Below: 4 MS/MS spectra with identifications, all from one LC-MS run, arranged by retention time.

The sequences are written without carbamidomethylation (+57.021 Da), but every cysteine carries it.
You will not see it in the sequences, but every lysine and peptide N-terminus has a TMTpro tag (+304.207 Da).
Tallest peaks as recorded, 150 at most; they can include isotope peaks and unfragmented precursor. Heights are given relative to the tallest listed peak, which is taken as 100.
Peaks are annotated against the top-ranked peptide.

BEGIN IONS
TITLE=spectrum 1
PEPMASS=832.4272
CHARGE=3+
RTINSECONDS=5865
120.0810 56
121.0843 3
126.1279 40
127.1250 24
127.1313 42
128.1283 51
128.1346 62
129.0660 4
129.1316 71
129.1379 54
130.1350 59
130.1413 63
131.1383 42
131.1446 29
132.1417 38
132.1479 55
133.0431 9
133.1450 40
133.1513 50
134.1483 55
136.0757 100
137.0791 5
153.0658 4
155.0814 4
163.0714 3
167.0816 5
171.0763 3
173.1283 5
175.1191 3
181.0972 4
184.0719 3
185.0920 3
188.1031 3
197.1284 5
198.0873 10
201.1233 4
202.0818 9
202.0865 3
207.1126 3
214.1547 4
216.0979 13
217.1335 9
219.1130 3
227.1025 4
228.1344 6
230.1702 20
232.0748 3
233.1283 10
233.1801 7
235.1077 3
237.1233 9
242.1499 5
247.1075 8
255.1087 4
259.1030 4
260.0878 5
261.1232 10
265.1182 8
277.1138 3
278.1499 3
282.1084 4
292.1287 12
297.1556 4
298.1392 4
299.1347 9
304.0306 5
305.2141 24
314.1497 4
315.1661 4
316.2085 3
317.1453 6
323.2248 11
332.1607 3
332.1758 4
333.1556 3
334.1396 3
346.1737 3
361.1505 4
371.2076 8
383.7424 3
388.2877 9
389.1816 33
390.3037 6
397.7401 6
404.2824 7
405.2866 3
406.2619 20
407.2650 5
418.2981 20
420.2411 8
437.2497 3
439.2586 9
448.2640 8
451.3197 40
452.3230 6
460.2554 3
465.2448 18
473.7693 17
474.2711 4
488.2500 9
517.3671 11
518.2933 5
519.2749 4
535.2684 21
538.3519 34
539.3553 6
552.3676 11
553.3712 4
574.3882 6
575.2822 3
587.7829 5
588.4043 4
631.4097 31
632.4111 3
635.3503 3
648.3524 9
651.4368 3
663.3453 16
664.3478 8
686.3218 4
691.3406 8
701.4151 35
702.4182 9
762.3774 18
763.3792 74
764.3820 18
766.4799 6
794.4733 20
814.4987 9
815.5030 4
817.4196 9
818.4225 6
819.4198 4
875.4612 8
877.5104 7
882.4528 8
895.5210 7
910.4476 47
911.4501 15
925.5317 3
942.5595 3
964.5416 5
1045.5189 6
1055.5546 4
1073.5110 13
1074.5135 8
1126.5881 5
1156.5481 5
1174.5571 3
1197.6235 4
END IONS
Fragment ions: y1 at 451.3197 | y2 at 538.3519 | y3 at 701.4151 | y4 at 814.4987 | y5 at 942.5595 | b1 at 420.2411 | b2 at 535.2684 | b3 at 648.3524 | b4 at 763.3792 | b5 at 910.4476 | b6 at 1073.5110 | b7 at 1174.5571 | y5-NH3 at 925.5317 | b7-H2O at 1156.5481 | a5 at 882.4528 | a6 at 1045.5189 | int TN-CO at 188.1031 | int TN-H2O at 198.0873 | int QI-CO at 214.1547 | int TN at 216.0979 | int YT-CO at 237.1233 | int QI at 242.1499 | int YT-H2O at 247.1075 | int YT at 265.1182 | int YQ at 292.1287 | int TNT-H2O at 299.1347 | int TNT at 317.1453 | imm F at 120.0810 | imm Y at 136.0757 | intact tag at 305.2141 | reporter ion at 126.1279 | reporter ion at 127.1250 | reporter ion at 127.1313 | reporter ion at 128.1283 | reporter ion at 128.1346 | reporter ion at 129.1316 | reporter ion at 129.1379 | reporter ion at 130.1350 | reporter ion at 130.1413 | reporter ion at 131.1383 | reporter ion at 131.1446 | reporter ion at 132.1417 | reporter ion at 132.1479 | reporter ion at 133.1450 | reporter ion at 133.1513 | reporter ion at 134.1483 | imm F+i at 121.0843 | imm Y+i at 137.0791 | y1+i at 452.3230 | y2+i at 539.3553 | y3+i at 702.4182 | b4+i at 764.3820 | y4+i at 815.5030 | b5+i at 911.4501 | b6+i at 1074.5135
Best match: DDLDFYTNTYQIYSK via the M+1 peak, 99%

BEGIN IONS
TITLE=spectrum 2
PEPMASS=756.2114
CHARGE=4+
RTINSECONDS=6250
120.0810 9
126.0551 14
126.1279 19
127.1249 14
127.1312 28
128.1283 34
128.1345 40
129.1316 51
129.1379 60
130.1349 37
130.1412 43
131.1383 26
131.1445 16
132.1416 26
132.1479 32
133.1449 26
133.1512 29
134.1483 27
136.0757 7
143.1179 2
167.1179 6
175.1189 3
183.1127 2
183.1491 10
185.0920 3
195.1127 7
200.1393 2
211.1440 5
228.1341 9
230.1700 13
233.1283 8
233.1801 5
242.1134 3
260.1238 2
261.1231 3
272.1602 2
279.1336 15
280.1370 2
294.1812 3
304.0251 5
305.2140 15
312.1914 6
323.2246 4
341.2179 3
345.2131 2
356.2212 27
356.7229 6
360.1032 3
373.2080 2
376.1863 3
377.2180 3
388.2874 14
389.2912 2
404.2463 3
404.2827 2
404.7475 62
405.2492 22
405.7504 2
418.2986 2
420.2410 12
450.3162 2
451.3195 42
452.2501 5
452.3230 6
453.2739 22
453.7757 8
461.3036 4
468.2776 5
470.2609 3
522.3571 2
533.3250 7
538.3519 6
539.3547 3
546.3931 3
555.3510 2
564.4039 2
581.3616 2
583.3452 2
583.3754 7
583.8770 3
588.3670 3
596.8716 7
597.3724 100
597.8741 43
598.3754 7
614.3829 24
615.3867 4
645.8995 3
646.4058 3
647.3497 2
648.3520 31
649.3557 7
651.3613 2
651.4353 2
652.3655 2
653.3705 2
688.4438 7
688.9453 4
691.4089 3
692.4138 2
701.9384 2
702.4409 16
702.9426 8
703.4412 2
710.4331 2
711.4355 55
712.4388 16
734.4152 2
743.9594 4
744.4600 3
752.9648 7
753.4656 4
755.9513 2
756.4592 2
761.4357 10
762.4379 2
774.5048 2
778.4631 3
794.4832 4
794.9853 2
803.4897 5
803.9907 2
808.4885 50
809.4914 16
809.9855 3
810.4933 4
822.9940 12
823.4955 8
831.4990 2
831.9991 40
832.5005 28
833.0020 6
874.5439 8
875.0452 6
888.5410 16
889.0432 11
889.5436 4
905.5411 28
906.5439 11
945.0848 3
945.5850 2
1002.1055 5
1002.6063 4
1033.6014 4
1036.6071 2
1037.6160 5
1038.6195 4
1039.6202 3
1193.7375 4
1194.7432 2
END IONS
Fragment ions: y1 at 451.3195 | y2 at 614.3829 | y3 at 711.4355 | y3(2+) at 356.2212 | y4 at 808.4885 | y4(2+) at 404.7475 | y5 at 905.5411 | y5(2+) at 453.2739 | b1 at 420.2410 | b2 at 533.3250 | b3 at 648.3520 | b4 at 761.4357 | b5 at 1193.7375 | b5(2+) at 597.3724 | b6(2+) at 645.8995 | b7(2+) at 702.4409 | b8(2+) at 752.9648 | b9(2+) at 803.4897 | b10(2+) at 831.9991 | b11(2+) at 888.5410 | b12(2+) at 945.0848 | b13(2+) at 1002.1055 | b5-H2O(2+) at 588.3670 | b8-H2O(2+) at 743.9594 | b9-H2O(2+) at 794.4832 | b10-H2O(2+) at 822.9940 | int PP-CO at 167.1179 | int PI-CO at 183.1491 | int PP at 195.1127 | int IN-CO at 200.1393 | int PI at 211.1440 | int IN at 228.1341 | int PY-CO at 233.1283 | int TTG-H2O at 242.1134 | int TTG at 260.1238 | int PY at 261.1231 | int TGI at 272.1602 | int PIT-H2O at 294.1812 | int PIT at 312.1914 | int IIN at 341.2179 | int ITTG at 373.2080 | int LPPP at 405.2492 | int PITTG at 470.2609 | int IK at 546.3931 | int PITTGI at 583.3452 | int LDIK at 774.5048 | imm Y at 136.0757 | intact tag at 305.2140 | reporter ion at 126.1279 | reporter ion at 127.1249 | reporter ion at 127.1312 | reporter ion at 128.1283 | reporter ion at 128.1345 | reporter ion at 129.1316 | reporter ion at 129.1379 | reporter ion at 130.1349 | reporter ion at 130.1412 | reporter ion at 131.1383 | reporter ion at 131.1445 | reporter ion at 132.1416 | reporter ion at 132.1479 | reporter ion at 133.1449 | reporter ion at 133.1512 | reporter ion at 134.1483 | y3(2+)+i at 356.7229 | y1+i at 452.3230 | y5(2+)+i at 453.7757 | b5(2+)+i at 597.8741 | b5(2+)+2i at 598.3754 | y2+i at 615.3867 | b6(2+)+i at 646.4058 | b3+i at 649.3557 | b7(2+)+i at 702.9426 | b7(2+)+2i at 703.4412 | y3+i at 712.4388 | b8-H2O(2+)+i at 744.4600 | b8(2+)+i at 753.4656 | b4+i at 762.4379 | b9-H2O(2+)+i at 794.9853 | b9(2+)+i at 803.9907 | y4+i at 809.4914 | y4+2i at 810.4933 | b10-H2O(2+)+i at 823.4955 | b10(2+)+i at 832.5005 | b10(2+)+2i at 833.0020 | b11(2+)+i at 889.0432 | b11(2+)+2i at 889.5436 | y5+i at 906.5439 | b12(2+)+i at 945.5850 | b13(2+)+i at 1002.6063 | b5+i at 1194.7432
Best match: DLDIKPITTGIINLPPPYK via the M+1 peak, 99%

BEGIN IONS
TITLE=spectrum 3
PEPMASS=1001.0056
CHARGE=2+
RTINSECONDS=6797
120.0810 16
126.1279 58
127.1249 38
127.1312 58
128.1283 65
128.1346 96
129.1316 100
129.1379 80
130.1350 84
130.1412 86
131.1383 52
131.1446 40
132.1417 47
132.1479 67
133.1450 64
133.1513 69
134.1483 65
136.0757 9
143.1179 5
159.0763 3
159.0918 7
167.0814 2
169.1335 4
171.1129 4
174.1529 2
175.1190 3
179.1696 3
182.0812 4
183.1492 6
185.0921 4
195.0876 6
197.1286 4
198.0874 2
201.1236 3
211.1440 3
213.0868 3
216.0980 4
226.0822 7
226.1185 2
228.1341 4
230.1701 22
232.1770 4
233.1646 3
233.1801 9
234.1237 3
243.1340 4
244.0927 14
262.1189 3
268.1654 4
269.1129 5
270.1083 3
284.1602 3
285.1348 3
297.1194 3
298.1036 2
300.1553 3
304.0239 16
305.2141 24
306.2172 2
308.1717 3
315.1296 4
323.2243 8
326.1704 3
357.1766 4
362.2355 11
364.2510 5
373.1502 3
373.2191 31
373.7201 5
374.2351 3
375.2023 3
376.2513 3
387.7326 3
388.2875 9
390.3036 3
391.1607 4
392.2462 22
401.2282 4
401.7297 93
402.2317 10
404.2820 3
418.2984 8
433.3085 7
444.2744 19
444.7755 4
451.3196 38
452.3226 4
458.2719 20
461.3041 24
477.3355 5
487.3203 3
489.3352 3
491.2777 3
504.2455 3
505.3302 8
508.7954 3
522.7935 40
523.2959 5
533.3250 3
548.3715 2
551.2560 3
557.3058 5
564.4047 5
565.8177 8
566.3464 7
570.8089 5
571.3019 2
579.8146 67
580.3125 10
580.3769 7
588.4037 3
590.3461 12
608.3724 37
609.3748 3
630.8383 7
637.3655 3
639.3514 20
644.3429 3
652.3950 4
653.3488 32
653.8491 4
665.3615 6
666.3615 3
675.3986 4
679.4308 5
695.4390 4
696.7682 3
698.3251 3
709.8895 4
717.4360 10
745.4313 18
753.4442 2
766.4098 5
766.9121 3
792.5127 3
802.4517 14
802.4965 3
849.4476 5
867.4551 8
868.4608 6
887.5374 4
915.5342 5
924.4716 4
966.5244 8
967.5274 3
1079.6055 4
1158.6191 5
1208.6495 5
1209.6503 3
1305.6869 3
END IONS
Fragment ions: y1 at 182.0812 | y2 at 269.1129 | b1 at 362.2355 | b2 at 461.3041 | b3 at 608.3724 | b4 at 745.4313 | b5 at 802.4517 | b6 at 915.5342 | b7(2+) at 522.7935 | b8 at 1158.6191 | b8(2+) at 579.8146 | b9 at 1305.6869 | b9(2+) at 653.3488 | b10(2+) at 709.8895 | b8-H2O(2+) at 570.8089 | b8-NH3(2+) at 571.3019 | b9-H2O(2+) at 644.3429 | a2 at 433.3085 | a3 at 580.3769 | a4 at 717.4360 | a6 at 887.5374 | int NEA-H2O at 297.1194 | int GIE at 300.1553 | int HGI at 308.1717 | int NEA at 315.1296 | int IEN at 357.1766 | int ENF-H2O at 373.1502 | int NFI at 375.2023 | int ENF at 391.1607 | int IENF at 504.2455 | imm F at 120.0810 | imm Y at 136.0757 | intact tag at 305.2141 | reporter ion at 126.1279 | reporter ion at 127.1249 | reporter ion at 127.1312 | reporter ion at 128.1283 | reporter ion at 128.1346 | reporter ion at 129.1316 | reporter ion at 129.1379 | reporter ion at 130.1350 | reporter ion at 130.1412 | reporter ion at 131.1383 | reporter ion at 131.1446 | reporter ion at 132.1417 | reporter ion at 132.1479 | reporter ion at 133.1450 | reporter ion at 133.1513 | reporter ion at 134.1483 | intact tag+i at 306.2172 | b7(2+)+i at 523.2959 | b8(2+)+i at 580.3125 | b3+i at 609.3748 | b9(2+)+i at 653.8491
Best match: GVFHGIENFINEASY, 99%

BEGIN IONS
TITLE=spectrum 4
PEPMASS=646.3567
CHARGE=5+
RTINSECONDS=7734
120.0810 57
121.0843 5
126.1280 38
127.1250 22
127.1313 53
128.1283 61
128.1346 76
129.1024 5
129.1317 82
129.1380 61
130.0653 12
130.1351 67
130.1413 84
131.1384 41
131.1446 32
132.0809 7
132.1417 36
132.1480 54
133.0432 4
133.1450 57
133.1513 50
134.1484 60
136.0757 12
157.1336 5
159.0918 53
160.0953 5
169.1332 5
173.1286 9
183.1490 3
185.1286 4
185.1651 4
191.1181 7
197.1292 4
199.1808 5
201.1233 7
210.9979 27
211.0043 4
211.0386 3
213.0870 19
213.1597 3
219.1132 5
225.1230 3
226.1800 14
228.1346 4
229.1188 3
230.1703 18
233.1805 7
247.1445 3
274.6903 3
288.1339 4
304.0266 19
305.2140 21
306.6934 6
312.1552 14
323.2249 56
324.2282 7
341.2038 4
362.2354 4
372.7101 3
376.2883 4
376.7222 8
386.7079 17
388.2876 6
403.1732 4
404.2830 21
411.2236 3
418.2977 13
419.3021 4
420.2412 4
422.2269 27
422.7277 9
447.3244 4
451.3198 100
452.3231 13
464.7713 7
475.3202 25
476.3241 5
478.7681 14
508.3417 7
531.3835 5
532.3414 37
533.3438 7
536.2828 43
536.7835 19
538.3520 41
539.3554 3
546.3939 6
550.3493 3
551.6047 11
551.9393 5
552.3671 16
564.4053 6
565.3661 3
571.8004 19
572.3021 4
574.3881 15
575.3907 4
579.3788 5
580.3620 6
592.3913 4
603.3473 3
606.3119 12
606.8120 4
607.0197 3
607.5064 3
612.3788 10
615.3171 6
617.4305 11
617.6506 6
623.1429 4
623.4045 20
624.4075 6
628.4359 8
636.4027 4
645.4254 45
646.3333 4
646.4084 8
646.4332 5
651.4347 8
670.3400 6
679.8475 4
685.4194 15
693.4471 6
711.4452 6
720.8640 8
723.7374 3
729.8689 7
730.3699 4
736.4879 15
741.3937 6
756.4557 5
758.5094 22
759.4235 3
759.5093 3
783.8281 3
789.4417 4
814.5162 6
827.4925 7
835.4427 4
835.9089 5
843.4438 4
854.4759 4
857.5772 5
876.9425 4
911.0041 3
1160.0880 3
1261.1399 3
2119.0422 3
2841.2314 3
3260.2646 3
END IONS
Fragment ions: y1 at 451.3198 | y2 at 538.3520 | y3 at 685.4194 | y4 at 756.4557 | y5 at 827.4925 | b1 at 362.2354 | b2 at 475.3202 | b3 at 612.3788 | b3(2+) at 306.6934 | b4(2+) at 386.7079 | b5 at 843.4438 | b5(2+) at 422.2269 | b6(2+) at 478.7681 | b7(2+) at 536.2828 | b8(2+) at 571.8004 | b9(2+) at 615.3171 | b11(2+) at 729.8689 | b13(2+) at 835.9089 | b9-H2O(2+) at 606.3119 | b10-H2O(2+) at 670.3400 | b11-H2O(2+) at 720.8640 | a2 at 447.3244 | int PDV at 312.1552 | int PDVV at 411.2236 | imm F at 120.0810 | imm C(cam) at 133.0432 | intact tag at 305.2140 | reporter ion at 126.1280 | reporter ion at 127.1250 | reporter ion at 127.1313 | reporter ion at 128.1283 | reporter ion at 128.1346 | reporter ion at 129.1317 | reporter ion at 129.1380 | reporter ion at 130.1351 | reporter ion at 130.1413 | reporter ion at 131.1384 | reporter ion at 131.1446 | reporter ion at 132.1417 | reporter ion at 132.1480 | reporter ion at 133.1450 | reporter ion at 133.1513 | reporter ion at 134.1484 | imm F+i at 121.0843 | b5(2+)+i at 422.7277 | y1+i at 452.3231 | b2+i at 476.3241 | b7(2+)+i at 536.7835 | y2+i at 539.3554 | b8(2+)+i at 572.3021 | b9-H2O(2+)+i at 606.8120 | b11(2+)+i at 730.3699
Best match: GIHCAIDASQTPDVVFASILAAFSK via the M+1 peak, 99%

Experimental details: The origin of the sample is Rattus norvegicus. Tissue lysed in RIPA buffer with inhibitors; SP3 digestion with trypsin; TMTpro 16-plex labelling; two fractions; nano-LC (UltiMate 3000, NanoMate ESI) on Q Exactive HF, top-15 data-dependent acquisition. The sample: strain: Wistar (RjHan:WI), male; material: liver; fraction: 1. The digest was prepared with trypsin. Instrument used: Q Exactive HF. Fragmentation used: HCD.